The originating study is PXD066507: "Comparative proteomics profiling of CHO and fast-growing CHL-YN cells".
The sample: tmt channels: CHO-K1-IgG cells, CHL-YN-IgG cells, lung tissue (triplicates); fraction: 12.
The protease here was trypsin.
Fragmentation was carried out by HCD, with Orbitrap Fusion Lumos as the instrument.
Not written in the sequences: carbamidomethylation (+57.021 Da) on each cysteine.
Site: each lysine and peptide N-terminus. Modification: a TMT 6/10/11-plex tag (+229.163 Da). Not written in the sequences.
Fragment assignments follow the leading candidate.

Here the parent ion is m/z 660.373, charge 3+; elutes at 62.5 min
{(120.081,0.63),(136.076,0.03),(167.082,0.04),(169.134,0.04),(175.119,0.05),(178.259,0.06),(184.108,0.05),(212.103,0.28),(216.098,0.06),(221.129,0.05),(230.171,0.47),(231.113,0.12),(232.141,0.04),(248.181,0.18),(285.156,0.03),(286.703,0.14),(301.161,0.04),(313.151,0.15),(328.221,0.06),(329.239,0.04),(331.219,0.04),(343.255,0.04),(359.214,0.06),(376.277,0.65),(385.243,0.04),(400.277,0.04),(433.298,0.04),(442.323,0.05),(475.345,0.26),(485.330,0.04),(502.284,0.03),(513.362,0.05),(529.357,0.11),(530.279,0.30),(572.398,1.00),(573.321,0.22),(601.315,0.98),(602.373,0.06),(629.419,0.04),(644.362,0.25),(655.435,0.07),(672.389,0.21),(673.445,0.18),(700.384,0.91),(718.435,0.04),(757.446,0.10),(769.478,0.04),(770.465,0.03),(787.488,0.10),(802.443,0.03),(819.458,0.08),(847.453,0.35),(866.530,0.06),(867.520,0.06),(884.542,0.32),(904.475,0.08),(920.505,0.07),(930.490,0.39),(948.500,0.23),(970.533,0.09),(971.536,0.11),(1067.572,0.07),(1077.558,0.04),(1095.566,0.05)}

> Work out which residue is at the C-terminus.
Lysine (K).

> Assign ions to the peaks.
376.277: y1 +K
475.345: y2 +V
572.398: y3 +P
286.703: y3(2+)
673.445: y4 +T
787.488: y5 +N
884.542: y6 +P
359.214: b1 +E
530.279: b3 +GN
601.315: b4 +A
700.384: b5 +V
847.453: b6 +F
948.500: b7 +T
1095.566: b8 +F
655.435: y4-18
328.221: y4-18(2+)
769.478: y5-18
770.465: y5-17
385.243: y5-18(2+)
866.530: y6-18
867.520: y6-17
802.443: y13-17(2+)
930.490: b7-18
1077.558: b8-18
331.219: a1
502.284: a3
573.321: a4
672.389: a5
819.458: a6
920.505: a7
1067.572: a8
184.108: int PN-28
212.103: int PN
216.098: int NT
285.156: int NAV
313.151: int PNT
120.081: immonium F
230.171: tag ion

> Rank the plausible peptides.
- EGNAVFTFPNTPVK (99%)

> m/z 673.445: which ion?
The ion y4 accounts for m/z 673.445: the last 4 residues (TPVK), charge 1+.